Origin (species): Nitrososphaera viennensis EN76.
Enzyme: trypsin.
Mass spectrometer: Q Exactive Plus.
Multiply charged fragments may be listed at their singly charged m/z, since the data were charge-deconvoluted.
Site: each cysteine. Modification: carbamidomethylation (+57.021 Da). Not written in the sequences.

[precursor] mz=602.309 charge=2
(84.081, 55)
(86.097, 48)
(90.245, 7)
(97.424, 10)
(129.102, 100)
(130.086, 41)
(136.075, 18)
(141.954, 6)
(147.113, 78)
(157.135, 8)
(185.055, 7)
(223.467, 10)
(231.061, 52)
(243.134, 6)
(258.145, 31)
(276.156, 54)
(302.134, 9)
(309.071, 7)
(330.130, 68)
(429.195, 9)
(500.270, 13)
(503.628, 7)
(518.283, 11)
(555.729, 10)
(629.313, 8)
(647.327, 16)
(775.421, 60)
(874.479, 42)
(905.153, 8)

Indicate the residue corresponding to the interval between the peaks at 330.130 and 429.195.
Spacing 99.065 -> valine (V), residue mass 99.068.

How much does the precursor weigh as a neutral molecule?
Subtract 1.00728 from the m/z and multiply the result by 2: 1202.603 Da.

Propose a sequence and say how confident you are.
- DDVVKELEEK (very high, 99%)

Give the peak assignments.
y1: 147.113
y2: 276.156
y4: 518.283
y5: 647.327
y6: 775.421
b2: 231.061
b3: 330.130
b4: 429.195
y1-H2O: 129.102
y1-NH3: 130.086
y2-H2O: 258.145
y4-H2O: 500.270
y5-H2O: 629.313
a3: 302.134
EL internal: 243.134
immonium K-NH3: 84.081
immonium L/I: 86.097